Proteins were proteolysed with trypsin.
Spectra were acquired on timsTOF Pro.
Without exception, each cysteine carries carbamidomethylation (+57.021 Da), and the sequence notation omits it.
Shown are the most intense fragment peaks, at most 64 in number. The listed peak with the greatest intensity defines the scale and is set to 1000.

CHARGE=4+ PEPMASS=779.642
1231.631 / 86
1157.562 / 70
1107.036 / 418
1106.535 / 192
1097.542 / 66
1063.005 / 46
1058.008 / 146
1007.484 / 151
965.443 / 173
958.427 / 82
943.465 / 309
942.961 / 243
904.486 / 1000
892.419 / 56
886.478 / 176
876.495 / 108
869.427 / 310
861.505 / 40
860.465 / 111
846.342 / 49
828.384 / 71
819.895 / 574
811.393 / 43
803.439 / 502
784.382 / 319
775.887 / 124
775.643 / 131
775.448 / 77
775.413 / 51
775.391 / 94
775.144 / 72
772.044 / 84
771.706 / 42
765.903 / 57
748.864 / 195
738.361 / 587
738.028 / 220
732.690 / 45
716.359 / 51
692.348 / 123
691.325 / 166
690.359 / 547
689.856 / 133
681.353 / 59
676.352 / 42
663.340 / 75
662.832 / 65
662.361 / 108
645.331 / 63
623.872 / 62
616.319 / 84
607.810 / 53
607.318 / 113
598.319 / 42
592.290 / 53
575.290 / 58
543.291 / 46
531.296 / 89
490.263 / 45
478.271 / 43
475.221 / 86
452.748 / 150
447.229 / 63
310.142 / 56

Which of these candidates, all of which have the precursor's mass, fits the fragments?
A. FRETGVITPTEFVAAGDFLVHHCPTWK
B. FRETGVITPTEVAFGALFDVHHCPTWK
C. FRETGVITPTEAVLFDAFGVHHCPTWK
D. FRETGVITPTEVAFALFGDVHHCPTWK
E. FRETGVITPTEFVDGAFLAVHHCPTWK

Pick A, FRETGVITPTEFVAAGDFLVHHCPTWK. Matches (b and y ions) = 22 for A, 17 for B, 16 for C, 18 for D and 19 for E.

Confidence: very high, 99%
Interpreted peaks:
904.486	b8
819.895	y14^2+
690.359	b6
803.439	b7
1107.036	y19^2+ 13C
784.382	y13^2+
869.427	y15^2+
943.465	y16^2+ 13C
942.961	y16^2+
738.028	y19^3+
748.864	y12^2+
1106.535	y19^2+
886.478	b8-H2O
965.443	y7
691.325	y5
1007.484	y17^2+
452.748	b8^2+
1058.008	y18^2+
689.856	b12^2+
775.643	precursor-NH3^4+ 13C
775.887	precursor-NH3^4+ 13C2
607.318	b11-H2O^2+
876.495	a8
662.361	a6
775.391	precursor-NH3^4+
531.296	y4
475.221	internal PTEF
1231.631	b11
616.319	b11^2+
772.044	y20^3+ 13C
775.448	a7
663.340	y10^2+ 13C
775.144	precursor-H2O^4+
828.384	y6
1097.542	y19-H2O^2+
662.832	y10^2+
765.903	b14-H2O^2+
607.810	b11-NH3^2+
543.291	b10-NH3^2+
811.393	y14-NH3^2+
771.706	y20^3+